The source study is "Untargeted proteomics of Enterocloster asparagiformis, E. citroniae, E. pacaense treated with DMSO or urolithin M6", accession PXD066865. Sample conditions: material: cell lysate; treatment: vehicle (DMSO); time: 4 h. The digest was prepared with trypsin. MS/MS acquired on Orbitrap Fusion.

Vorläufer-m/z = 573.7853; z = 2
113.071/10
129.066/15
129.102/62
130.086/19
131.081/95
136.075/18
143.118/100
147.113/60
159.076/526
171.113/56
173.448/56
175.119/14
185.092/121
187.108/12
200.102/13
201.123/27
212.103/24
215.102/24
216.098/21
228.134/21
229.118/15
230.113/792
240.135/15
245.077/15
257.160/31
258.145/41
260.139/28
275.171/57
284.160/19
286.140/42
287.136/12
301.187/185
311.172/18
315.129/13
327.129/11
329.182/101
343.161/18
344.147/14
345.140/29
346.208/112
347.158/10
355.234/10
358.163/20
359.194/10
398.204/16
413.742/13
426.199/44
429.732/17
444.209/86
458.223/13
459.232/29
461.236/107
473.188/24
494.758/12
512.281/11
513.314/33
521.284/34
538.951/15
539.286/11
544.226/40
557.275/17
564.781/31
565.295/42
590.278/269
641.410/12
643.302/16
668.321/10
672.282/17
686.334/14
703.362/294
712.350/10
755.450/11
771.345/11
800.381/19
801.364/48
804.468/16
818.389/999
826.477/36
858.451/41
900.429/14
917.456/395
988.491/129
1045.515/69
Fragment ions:
147.113  y1
275.171  y2
346.208  y3
461.236  y4
590.278  y5
703.362  y6
818.389  y7
917.456  y8
459.232  y8++
988.491  y9
1045.515  y10
159.076  b2
230.113  b3
329.182  b4
444.209  b5
686.334  b7
801.364  b8
129.102  y1-H2O
130.086  y1-NH3
257.160  y2-H2O
258.145  y2-NH3
800.381  y7-H2O
900.429  y8-NH3
212.103  b3-H2O
311.172  b4-H2O
426.199  b5-H2O
539.286  b6-H2O
668.321  b7-H2O
131.081  a2
301.187  a4
564.781  precursor-H2O++
129.066  internal-GA
143.118  internal-AV-CO
171.113  internal-AV
187.108  internal-VD-CO
200.102  internal-AQ
201.123  internal-DI-CO
215.102  internal-VD
228.134  internal-GAV
229.118  internal-DI
245.077  internal-ED
286.140  internal-AVD
315.129  internal-DAQ
343.161  internal-GAVD
358.163  internal-DIE
473.188  internal-DIED
Rank 1: TGAVDIEDAQK
Confidence in the match: firm, 99%
Modifications: none; Chemical formula: C47H79N13O20; Theoretical neutral mass: 1145.5564 Da; Matched intensity: 86%; Bonds covered: 10 of 10; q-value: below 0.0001; Protein: NCAIR mutase (PurE)-related protein (larB, A0AA41FK51); Protein positions: 12-22